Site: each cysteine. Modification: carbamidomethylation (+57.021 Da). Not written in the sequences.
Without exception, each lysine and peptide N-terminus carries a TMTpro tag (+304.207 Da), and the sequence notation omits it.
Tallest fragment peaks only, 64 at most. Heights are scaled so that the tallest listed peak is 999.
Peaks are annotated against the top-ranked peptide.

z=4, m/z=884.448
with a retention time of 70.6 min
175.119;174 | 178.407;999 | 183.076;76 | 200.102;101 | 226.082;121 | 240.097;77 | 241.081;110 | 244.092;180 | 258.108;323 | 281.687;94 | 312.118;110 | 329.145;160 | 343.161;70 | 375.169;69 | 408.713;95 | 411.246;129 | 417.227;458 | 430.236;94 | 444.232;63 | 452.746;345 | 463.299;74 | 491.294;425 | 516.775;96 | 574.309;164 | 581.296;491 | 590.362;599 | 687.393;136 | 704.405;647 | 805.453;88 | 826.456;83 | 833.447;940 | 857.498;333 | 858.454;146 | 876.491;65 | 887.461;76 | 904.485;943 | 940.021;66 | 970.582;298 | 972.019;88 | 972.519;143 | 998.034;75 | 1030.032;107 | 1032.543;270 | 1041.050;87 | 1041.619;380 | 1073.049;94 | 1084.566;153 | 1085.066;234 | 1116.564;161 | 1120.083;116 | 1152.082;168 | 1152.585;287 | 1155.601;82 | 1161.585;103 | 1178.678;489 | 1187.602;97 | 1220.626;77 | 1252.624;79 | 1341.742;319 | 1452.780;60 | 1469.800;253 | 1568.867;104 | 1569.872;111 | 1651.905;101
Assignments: y1 +R at 175.12; y3 +HV at 411.25; y4 +Y at 574.31; y5 +L at 687.39; y7 +GL at 857.50; y8 +L at 970.58; y9 +A at 1041.62; y10 +H at 1178.68; y11 +Y at 1341.74; y12 +Q at 1469.80; y13 +V at 1568.87; y14²⁺ +M(+15.99) at 858.45; y16²⁺ +NI at 972.02; y18²⁺ +SD at 1073.05; y19²⁺ +S at 1116.56; y20²⁺ +A at 1152.08; y21²⁺ +A at 1187.60; b1 +W at 491.29; b2 +V at 590.36; b3 +N at 704.41; b4 +E at 833.45; b5 +A at 904.49; b6 +Q at 1032.54; b7 +E at 1161.59; y12-NH3 at 1452.78; y14-CH4SO at 1651.91; y14-CH4SO²⁺ at 826.46; y16-CH4SO²⁺ at 940.02; y18-CH4SO²⁺ at 1041.05; y19-CH4SO²⁺ at 1084.57; y20-CH4SO²⁺ at 1120.08; y21-CH4SO²⁺ at 1155.60; b5-NH3 at 887.46; a1 at 463.30; a4 at 805.45; a5 at 876.49; int. AQ at 200.10; int. NE-H2O at 226.08; int. QE-H2O at 240.10; int. NE at 244.09; int. QE at 258.11; int. EAQ at 329.15; int. VNE at 343.16; int. NIM(+15.99) at 375.17; y16²⁺ M+1 at 972.52; y19-CH4SO²⁺ M+1 at 1085.07; y20²⁺ M+1 at 1152.59; y13 M+1 at 1569.87
Putative IDs:
- WVNEAQEAASSDNIM(+15.99)VQYHALGLLYHVR, 99%
Modified residues: oxidation on M15
Intensity explained: 76%
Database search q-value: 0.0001
Protein match: Coatomer subunit gamma-1 (COPG1, Q9Y678)
Residues: 177-204
Observed mass: 3533.763 Da

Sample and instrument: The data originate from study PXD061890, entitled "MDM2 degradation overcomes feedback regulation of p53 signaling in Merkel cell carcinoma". This sample is of Homo sapiens origin. Peptides were produced with trypsin as the protease. MS instrument: Orbitrap Fusion Lumos | fragmentation: HCD.